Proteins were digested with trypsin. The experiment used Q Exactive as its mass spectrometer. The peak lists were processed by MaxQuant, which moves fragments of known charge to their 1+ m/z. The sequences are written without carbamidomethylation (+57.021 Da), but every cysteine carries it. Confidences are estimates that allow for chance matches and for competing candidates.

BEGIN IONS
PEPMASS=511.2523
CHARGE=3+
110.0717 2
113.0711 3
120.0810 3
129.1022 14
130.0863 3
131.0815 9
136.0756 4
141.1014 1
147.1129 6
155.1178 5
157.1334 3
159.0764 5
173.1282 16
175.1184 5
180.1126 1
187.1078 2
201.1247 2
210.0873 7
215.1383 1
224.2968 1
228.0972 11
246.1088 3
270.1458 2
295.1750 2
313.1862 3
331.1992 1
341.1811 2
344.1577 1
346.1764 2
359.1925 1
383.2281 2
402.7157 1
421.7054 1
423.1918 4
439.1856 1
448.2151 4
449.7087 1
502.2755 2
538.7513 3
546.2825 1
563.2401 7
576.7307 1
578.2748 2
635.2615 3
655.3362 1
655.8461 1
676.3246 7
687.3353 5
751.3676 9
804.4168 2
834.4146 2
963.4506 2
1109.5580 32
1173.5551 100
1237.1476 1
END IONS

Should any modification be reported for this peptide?
Yes. Present: oxidation on M12.

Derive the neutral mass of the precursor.
1530.735 Da, where the mass equals 3 times (m/z − 1.00728).

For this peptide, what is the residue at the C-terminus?
It is lysine (K).

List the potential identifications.
1. ASSIPADRVPDM[Oxidation]EK, high, 99%

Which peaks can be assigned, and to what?
- y1, 147.1129
- y3, 423.1918
- y9^2, 538.7513
- y10, 1173.5551
- y12^2, 687.3353
- b2, 159.0764
- b3, 246.1088
- b4, 359.1925
- b11, 1109.5580
- y1-18, 129.1022
- y1-17, 130.0863
- y10-18^2, 578.2748
- y12-64^2, 655.3362
- b3-18, 228.0972
- b4-18, 341.1811
- b11-18^2, 546.2825
- a2, 131.0815
- a4, 331.1992
- internal SI-28, 173.1282
- internal SI, 201.1247

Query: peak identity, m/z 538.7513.
m/z: 538.7513 | Ion: y9^2 | Description: the last 9 residues (ADRVPDMEK), charge 2+